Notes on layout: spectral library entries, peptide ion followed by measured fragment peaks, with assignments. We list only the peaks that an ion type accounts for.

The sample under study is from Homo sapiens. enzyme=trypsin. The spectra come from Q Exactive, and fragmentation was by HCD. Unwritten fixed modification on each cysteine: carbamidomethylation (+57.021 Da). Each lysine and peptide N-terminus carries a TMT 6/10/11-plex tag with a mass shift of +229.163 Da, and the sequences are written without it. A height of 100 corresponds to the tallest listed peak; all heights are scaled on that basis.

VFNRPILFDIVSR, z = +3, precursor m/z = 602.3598
120.081 41 imm F
158.093 16 y(1)-17
175.119 37 y(1)
183.149 20 internal-PI-28
211.145 8 internal-PI
230.170 41 cleaved tag
245.124 18 y(2)-17
262.151 7 y(2)
301.244 13 a(1)
329.239 32 b(1)
373.729 17 b(4)^2
376.186 13 internal-LFD
413.743 11 b(5)-17^2
474.304 66 y(4)
476.308 26 b(2)
535.340 7 b(7)^2
589.329 16 y(5)
590.349 14 b(3)
596.356 7 parent-18^3
608.872 7 b(8)^2
666.388 100 b(9)^2
722.932 14 b(10)^2
729.425 33 b(4)-17
736.400 25 y(6)
849.484 26 y(7)
939.567 7 b(6)-17
1059.620 40 y(9)
Certainty: 99%

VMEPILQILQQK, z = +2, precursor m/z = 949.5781
183.149 9 internal-PI-28
211.144 7 internal-PI
230.170 100 cleaved tag
242.149 6 internal-LQ
301.244 27 a(1)
329.239 43 b(1)
376.276 26 y(1)
432.285 5 a(2)
452.285 10 internal-PILQ
460.279 26 b(2)
504.334 21 y(2)
561.327 17 a(3)
565.371 6 internal-PILQI
589.322 45 b(3)
632.394 15 y(3)
686.375 8 b(4)
745.479 21 y(4)
771.463 5 a(5)
799.459 20 b(5)
858.564 11 y(5)
912.543 13 b(6)
969.590 5 y(6)-17
986.622 9 y(6)
1040.600 17 b(7)
1099.703 10 y(7)
1153.689 6 b(8)
1309.843 14 y(9)
1310.844 17 y(9) iso1
Certainty: 99%

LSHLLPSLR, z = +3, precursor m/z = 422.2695
158.092 11 y(1)-17
175.119 42 y(1)
185.092 8 internal-PS
230.170 52 cleaved tag
271.176 12 y(2)-17
275.171 9 b(3)-18^2
284.176 36 b(3)^2
288.202 9 y(2)
315.259 16 a(1)
343.254 32 b(1)
358.208 7 y(3)-17
375.234 12 y(3)
402.291 9 a(2)
412.276 11 b(2)-18
430.286 79 b(2)
455.259 15 y(4)-17
472.288 100 y(4)
539.350 31 a(3)
549.334 14 b(3)-18
567.345 81 b(3)
585.372 26 y(5)
Certainty: 99%